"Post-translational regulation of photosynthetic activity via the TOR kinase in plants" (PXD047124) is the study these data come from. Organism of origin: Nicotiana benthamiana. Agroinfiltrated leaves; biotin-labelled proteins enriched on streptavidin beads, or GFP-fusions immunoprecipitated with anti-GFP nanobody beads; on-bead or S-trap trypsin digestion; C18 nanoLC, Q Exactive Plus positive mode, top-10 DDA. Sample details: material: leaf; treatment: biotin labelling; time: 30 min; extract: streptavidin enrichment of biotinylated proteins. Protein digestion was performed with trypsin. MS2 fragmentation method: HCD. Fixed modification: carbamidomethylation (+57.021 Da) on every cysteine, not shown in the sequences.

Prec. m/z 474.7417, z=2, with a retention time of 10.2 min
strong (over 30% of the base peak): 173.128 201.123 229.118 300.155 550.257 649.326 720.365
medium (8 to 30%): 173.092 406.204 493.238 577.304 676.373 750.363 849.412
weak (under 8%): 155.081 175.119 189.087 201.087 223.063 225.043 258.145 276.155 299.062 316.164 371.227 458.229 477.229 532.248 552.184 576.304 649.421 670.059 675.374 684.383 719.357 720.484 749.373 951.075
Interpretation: VEAVGSSSGR
Assignment confidence: almost certain, 99%
Runners-up: none close
Formula: C37H65N13O16
Theoretical neutral mass: 947.4672 Da
Mass error: +1.7 ppm
Explained intensity: 71%
Cleavages seen: 7 of 9
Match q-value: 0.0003
Precursor neutral mass: 947.469 Da
Residues whose order the peaks leave open: S7-G9
Interpreted peaks: 175.12 is y1 | 406.20 is y4 | 493.24 is y5 | 550.26 is y6 | 649.33 is y7 | 720.37 is y8 | 849.41 is y9 | 229.12 is b2 | 300.16 is b3 | 532.25 is y6-H2O | 316.16 is y7-H2O 2+ | 201.12 is a2 | 173.09 is internal-EA-CO | 201.09 is internal-EA